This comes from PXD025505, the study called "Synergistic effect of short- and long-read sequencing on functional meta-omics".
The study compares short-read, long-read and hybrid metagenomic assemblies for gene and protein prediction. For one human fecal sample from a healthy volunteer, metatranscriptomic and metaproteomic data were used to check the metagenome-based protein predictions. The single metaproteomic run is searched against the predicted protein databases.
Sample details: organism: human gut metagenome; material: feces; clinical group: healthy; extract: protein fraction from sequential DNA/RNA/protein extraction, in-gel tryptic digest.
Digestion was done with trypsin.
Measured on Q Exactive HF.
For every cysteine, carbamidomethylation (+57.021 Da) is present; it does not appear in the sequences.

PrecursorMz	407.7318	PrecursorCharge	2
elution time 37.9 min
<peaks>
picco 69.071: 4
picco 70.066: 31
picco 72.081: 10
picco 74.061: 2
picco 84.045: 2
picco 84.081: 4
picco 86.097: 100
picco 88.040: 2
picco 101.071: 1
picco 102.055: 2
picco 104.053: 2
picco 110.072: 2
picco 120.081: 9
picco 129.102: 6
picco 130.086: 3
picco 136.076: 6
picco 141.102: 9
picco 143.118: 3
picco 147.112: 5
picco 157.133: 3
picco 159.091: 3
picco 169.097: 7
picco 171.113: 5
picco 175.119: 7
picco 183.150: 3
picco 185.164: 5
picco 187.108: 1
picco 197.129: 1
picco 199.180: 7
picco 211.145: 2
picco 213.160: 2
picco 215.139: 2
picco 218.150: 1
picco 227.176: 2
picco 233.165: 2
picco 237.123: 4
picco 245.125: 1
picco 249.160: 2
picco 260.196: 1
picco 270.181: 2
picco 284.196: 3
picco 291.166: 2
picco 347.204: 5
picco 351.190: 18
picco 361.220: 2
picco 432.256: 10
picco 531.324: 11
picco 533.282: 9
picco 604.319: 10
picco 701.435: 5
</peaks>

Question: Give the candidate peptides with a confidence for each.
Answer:
  IPAWATR - 0.95

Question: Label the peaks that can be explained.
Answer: 175.119 -> y1 | 347.204 -> y3 | 533.282 -> y4 | 604.319 -> y5 | 351.190 -> y6²⁺ | 211.145 -> b2 | 183.150 -> a2 | 141.102 -> internal PA-CO | 169.097 -> internal PA | 70.066 -> imm P | 74.061 -> imm T | 86.097 -> imm L/I | 159.091 -> imm W

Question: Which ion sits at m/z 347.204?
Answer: Peak at m/z 347.204, assigned y3: the last 3 residues (ATR), charge 1+.

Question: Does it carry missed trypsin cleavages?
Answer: The peptide contains none.

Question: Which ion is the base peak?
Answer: The peak at m/z 86.097 is imm L/I: the immonium ion of leucine or isoleucine.